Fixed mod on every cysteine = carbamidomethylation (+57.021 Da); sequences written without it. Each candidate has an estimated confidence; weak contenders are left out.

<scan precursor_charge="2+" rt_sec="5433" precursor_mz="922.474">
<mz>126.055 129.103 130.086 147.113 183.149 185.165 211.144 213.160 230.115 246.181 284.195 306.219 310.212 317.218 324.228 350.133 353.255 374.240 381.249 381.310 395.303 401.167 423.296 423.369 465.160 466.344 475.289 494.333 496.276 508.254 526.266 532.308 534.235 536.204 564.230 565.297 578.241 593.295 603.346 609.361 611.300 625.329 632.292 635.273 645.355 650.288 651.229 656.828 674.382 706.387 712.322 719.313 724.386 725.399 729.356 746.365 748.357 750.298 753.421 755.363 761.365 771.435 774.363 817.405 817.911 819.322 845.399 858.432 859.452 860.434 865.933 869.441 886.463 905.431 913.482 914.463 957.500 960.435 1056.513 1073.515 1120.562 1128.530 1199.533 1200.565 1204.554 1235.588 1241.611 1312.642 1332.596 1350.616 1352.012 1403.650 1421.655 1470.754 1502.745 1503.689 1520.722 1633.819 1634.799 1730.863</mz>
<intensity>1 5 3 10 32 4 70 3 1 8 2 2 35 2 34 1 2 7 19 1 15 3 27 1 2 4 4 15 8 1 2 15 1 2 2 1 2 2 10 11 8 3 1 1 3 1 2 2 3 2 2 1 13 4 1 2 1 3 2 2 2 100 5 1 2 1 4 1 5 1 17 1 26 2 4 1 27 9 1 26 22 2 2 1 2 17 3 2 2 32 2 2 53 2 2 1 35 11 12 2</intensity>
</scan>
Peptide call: IPIVADDYADPAAGTGAVK
Probability correct: 0.99
Competing matches: n/a
PTMs: none; Formula: C82H130N20O28; Bonds covered: 18 of 18; Measured neutral mass: 1842.933 Da; Stretches of unproven order: none
Marked peaks: {"y1-H2O": 129.103, "y1-NH3": 130.086, "y1": 147.113, "a2": 183.149, "int IV-CO": 185.165, "b2": 211.144, "int IV": 213.160, "int AGT": 230.115, "y2": 246.181, "int IVA": 284.195, "b3-H2O": 306.219, "int PIV": 310.212, "y3": 317.218, "b3": 324.228, "int DYA": 350.133, "y4": 374.240, "int PIVA": 381.249, "a4": 395.303, "int VADD": 401.167, "b4": 423.296, "int ADDY": 465.160, "y5": 475.289, "b5": 494.333, "int PIVAD": 496.276, "y6": 532.308, "y7": 603.346, "b6": 609.361, "int PIVADD": 611.300, "y8": 674.382, "b7": 724.386, "y9-H2O": 753.421, "y9": 771.435, "y17 2+": 817.405, "y17 2+ 13C": 817.911, "y18 2+": 865.933, "b8-H2O": 869.441, "y10": 886.463, "y11": 957.500, "b10": 1073.515, "y12": 1120.562, "y13": 1235.588, "b12": 1241.611, "b13": 1312.642, "y14-H2O": 1332.596, "y14": 1350.616, "y15-H2O": 1403.650, "y15": 1421.655, "y16-NH3": 1503.689, "y16": 1520.722, "y17": 1633.819, "y18": 1730.863}

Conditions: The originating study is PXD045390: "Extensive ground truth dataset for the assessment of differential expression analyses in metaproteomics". For digestion, trypsin was used. The peptide ions were fragmented by HCD; the mass spectrometer was Orbitrap Exploris 480.